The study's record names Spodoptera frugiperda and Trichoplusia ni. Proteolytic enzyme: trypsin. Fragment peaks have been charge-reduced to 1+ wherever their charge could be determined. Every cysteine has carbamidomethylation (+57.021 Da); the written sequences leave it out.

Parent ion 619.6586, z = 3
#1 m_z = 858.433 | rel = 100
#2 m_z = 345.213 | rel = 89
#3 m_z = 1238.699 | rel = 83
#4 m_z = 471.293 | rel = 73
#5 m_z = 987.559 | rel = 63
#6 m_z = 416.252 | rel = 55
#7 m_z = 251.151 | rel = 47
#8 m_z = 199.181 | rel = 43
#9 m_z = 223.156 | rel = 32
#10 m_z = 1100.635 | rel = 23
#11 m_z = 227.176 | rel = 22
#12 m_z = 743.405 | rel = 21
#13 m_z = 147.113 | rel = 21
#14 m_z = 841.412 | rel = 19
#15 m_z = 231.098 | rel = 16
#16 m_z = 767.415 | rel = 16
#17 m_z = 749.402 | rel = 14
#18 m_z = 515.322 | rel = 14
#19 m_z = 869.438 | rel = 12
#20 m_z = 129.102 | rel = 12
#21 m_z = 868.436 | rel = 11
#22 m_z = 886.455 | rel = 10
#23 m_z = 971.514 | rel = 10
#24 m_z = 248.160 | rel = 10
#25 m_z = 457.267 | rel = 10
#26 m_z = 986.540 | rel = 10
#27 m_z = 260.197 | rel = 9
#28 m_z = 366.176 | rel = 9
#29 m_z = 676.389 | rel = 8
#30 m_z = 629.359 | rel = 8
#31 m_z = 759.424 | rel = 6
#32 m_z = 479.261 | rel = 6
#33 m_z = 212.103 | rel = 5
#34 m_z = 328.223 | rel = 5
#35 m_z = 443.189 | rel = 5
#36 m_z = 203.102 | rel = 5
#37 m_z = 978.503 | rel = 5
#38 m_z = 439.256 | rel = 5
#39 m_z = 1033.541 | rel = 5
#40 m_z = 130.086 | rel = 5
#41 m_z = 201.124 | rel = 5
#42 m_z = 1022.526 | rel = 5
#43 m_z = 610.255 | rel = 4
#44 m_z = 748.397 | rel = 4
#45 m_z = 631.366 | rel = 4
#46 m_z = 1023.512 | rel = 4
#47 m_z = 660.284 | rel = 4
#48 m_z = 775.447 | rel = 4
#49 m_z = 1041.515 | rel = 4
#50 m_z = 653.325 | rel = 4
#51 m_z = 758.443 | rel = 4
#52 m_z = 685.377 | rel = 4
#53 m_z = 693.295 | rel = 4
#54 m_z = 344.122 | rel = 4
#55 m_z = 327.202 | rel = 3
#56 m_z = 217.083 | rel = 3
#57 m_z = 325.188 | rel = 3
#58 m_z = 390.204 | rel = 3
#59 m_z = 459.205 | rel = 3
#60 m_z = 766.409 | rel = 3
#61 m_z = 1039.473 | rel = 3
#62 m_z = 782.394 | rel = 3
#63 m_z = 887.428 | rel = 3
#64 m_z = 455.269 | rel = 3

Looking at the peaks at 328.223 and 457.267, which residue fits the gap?
A residue mass of 129.043, that of glutamate (E), matches the observed gap of 129.044.

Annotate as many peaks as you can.
  147.113 y1
  248.160 y2
  345.213 y3
  416.252 y4
  515.322 y5
  629.359 y6
  743.405 y7
  858.433 y8
  971.514 y9
  227.176 b2
  328.223 b3
  457.267 b4
  685.377 b6
  886.455 b8
  129.102 y1-H2O
  130.086 y1-NH3
  327.202 y3-H2O
  841.412 y8-NH3
  1041.515 y10-NH3
  439.256 b4-H2O
  782.394 b7-NH3
  868.436 b8-H2O
  199.181 a2
  201.124 SI internal
  203.102 TE-CO internal
  231.098 TE internal
  344.122 DNN internal
  443.189 DNNV internal
  869.438 b8-H2O 13C

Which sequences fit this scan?
LLTELDNSIDNNVAPTK (firm)

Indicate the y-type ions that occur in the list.
y1, y2, y3, y4, y5, y6, y7, y8 and y9.

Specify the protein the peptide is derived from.
Neural/ectodermal development factor IMP-L2-like (LOC113505698, A0A7E5WVW4, Trichoplusia ni), residues 27 to 43.

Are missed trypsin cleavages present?
Count: 0.